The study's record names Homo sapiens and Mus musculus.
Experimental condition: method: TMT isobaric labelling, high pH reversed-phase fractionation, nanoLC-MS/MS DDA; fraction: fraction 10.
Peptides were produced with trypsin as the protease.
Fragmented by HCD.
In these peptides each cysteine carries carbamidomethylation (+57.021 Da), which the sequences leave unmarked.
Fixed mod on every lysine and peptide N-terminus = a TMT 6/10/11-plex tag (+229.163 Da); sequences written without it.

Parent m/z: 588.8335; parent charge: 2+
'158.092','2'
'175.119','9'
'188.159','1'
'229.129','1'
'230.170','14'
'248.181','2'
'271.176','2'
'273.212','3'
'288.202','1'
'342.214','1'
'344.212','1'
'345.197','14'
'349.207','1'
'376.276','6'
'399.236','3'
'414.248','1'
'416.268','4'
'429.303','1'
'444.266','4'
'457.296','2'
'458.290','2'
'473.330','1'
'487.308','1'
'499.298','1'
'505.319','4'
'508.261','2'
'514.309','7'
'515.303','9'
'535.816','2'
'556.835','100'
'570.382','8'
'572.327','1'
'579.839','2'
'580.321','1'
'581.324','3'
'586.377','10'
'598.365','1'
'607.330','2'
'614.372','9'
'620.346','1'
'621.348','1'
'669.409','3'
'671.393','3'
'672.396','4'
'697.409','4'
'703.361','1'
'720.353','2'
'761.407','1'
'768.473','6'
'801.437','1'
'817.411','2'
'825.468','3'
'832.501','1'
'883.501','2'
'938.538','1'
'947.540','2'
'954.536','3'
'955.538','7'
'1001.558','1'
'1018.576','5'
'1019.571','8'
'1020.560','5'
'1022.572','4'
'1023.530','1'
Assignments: y1-NH3 158.092; y1 175.119; whole tag 230.170; y2-NH3 271.176; y2 288.202; b1 345.197; y3-NH3 399.236; b2 444.266; a3 487.308; y4-CH4SO 499.298; b3 515.303; prec-CH4SO²⁺ 556.835; prec-NH3²⁺ 580.321; a4 586.377; y5-CH4SO 598.365; b4 614.372; y6-CH4SO 669.409; b5-CH4SO 697.409; b5 761.407; y7-CH4SO 768.473; b6-CH4SO 825.468
Proposed peptide: DVAVM[+15.9949]QLR, 0.99
Formula: C47[13C]4H90N13[15N]O15S
Calculated monoisotopic mass: 1175.6535 Da
Error: -0.9 ppm
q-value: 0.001